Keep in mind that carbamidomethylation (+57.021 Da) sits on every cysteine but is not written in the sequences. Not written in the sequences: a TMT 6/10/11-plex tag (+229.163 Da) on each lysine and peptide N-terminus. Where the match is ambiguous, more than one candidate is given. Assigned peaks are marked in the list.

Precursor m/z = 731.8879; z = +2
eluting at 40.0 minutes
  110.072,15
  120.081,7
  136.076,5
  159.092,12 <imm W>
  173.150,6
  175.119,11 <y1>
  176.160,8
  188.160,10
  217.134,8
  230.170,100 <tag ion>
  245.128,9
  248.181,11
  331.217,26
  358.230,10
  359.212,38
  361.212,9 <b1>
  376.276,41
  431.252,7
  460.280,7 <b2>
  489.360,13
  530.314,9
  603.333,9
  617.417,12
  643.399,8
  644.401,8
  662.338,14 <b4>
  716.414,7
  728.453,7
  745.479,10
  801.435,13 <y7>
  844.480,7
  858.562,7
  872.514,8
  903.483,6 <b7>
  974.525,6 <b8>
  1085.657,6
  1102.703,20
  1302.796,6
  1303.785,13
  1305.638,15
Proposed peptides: {"MVSDIAGAWQR": "probable"}
Modifications: only the fixed ones
Elemental formula: C61[13C]4H104N17[15N]O18S
Calculated mass: 1461.7601 Da
Precursor error: +0.8 ppm
Matched intensity: 33%
Bond coverage: 6 of 10
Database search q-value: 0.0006
Protein match: Alpha-actinin-2 (ACTN2, P35609)
Position in protein: 367-377
Species: Homo sapiens
Neutral mass: 1461.761 Da
Order not fixed by the main ion series: S3-D4, I5-G7, W9-Q10

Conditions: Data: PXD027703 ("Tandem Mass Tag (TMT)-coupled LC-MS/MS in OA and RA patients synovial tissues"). Material from Homo sapiens was analysed. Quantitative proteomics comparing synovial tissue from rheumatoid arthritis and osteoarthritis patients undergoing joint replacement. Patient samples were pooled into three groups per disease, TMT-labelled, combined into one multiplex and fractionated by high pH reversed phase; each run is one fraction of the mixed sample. Sample conditions: run type: fraction series; material: synovial tissue; mixed groups: rheumatoid arthritis pools and osteoarthritis pools; extract: high pH reversed-phase peptide fraction. For digestion, trypsin was used. Spectra from Q Exactive, fragmentation method HCD.